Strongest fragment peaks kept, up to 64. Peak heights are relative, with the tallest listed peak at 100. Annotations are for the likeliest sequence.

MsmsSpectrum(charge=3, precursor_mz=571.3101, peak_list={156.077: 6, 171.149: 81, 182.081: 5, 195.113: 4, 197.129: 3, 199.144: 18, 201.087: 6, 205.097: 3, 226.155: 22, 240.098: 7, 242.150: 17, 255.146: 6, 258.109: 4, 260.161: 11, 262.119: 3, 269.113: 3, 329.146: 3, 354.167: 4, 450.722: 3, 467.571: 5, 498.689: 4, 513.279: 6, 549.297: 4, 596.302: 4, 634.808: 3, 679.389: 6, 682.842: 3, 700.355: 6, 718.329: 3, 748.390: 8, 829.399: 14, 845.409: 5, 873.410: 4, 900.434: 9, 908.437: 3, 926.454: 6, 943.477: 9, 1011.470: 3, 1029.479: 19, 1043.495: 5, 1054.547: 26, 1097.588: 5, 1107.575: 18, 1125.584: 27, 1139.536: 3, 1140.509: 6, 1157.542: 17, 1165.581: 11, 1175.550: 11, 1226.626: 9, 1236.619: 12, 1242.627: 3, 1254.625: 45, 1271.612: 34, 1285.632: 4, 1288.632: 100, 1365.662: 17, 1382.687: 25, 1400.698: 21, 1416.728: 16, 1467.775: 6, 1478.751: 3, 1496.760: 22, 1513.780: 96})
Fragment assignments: 226.155 = b2 +PK; 679.389 = b6; 926.454 = b8 +C[Carbamidomethyl]S; 1054.547 = b9 +K; 1125.584 = b10 +A; 1254.625 = b11 +E; 1382.687 = b12 +Q; 748.390 = b13++ +L; 199.144 = y2-H2O; 908.437 = b8-H2O; 1107.575 = b10-H2O; 1236.619 = b11-H2O; 1365.662 = b12-NH3; 682.842 = b12-H2O++; 1478.751 = b13-NH3; 1097.588 = a10; 1226.626 = a11; 329.146 = internal-AEQ
Putative peptide: PKPRAEC[Carbamidomethyl]SKAEQLVV (0.90)
Theoretical neutral mass: 1710.9087 Da; Precursor mass error: -0.1 ppm; Share of listed intensity explained: 29%; Observed mass: 1710.908 Da; Residues the ladder does not order: P1-K2, P3-E6, C7-S8

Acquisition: Organism of origin: Caenorhabditis elegans. Sample conditions: strain: syp-4::ha(ie29); gfp::cosa-1(meIs8); genotype: HA-tagged SYP-4, GFP-tagged COSA-1; material: meiotic nuclei from germline; time: young adult (48 hours after L1); medium: peptone-enriched nematode growth medium with E. coli OP50; treatment: bait: anti-HA antibody (SYP-4::HA); extract: anti-HA immunoprecipitation, in-gel digestion. Cleaved with chymotrypsin.